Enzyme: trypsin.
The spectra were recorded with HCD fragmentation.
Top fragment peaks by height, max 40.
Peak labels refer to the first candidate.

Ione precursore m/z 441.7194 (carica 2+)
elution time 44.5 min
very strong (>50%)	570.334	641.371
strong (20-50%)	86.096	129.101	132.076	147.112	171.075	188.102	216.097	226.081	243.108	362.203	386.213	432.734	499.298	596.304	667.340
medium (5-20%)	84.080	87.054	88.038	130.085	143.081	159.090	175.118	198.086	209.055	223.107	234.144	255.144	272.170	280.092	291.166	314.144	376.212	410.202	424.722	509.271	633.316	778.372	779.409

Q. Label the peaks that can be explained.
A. 147.112: y1, 234.144: y2, 291.166: y3, 362.203: y4, 509.271: y5, 596.304: y6, 667.340: y7, 216.097: b2, 129.101: y1-18, 130.085: y1-17, 198.086: b2-18, 87.054: a1, 188.102: a2, 84.080: imm. K-17

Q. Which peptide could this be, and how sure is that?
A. NTASFAGSK
Confidence: 99%

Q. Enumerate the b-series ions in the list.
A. b2.